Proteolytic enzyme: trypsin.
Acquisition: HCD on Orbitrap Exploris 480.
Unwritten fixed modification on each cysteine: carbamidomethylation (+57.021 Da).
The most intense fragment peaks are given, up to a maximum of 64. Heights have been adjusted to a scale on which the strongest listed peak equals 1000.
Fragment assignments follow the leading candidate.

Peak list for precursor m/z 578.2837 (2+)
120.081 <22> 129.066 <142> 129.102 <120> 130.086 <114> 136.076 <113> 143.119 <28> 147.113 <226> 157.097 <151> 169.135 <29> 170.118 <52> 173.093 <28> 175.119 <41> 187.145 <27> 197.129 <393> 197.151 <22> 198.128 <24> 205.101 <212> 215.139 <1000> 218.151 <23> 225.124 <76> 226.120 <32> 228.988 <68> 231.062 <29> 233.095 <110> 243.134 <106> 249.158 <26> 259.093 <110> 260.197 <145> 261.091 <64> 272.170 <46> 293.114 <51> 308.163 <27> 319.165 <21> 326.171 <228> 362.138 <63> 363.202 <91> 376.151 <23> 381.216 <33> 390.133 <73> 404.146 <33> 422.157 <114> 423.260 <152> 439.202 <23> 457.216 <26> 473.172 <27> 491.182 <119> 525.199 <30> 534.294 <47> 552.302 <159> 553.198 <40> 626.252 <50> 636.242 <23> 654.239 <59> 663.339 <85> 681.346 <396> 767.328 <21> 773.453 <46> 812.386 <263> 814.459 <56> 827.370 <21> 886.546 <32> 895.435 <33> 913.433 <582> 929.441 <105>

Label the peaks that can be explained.
147.11 y(1); 260.20 y(2); 423.26 y(3); 552.30 y(4); 681.35 y(5); 812.39 y(6); 913.43 y(7); 457.22 y(7)²⁺; 243.13 b(2); 129.10 y(1)-H2O; 130.09 y(1)-NH3; 534.29 y(4)-H2O; 663.34 y(5)-H2O; 225.12 b(2)-H2O; 326.17 b(3)-H2O; 215.14 a(2); 205.10 int(TM-CO); 233.10 int(TM); 259.09 int(EE); 261.09 int(ME); 293.11 int(EY); 362.14 int(TME); 390.13 int(MEE); 404.15 int(EEY-H2O); 422.16 int(EEY); 491.18 int(TMEE); 553.20 int(MEEY); 136.08 imm Y

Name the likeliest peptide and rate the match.
EITMEEYLK
ID confidence: 0.99

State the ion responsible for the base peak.
m/z 215.139 corresponds to a(2), i.e. the first 2 residues (EI), charge 1+, minus CO.

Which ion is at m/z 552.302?
Peak m/z 552.302 -> y(4): the last 4 residues (EYLK), charge 1+.

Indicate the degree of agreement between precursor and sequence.
The computed m/z is 578.2837; the error is therefore -0.1 ppm.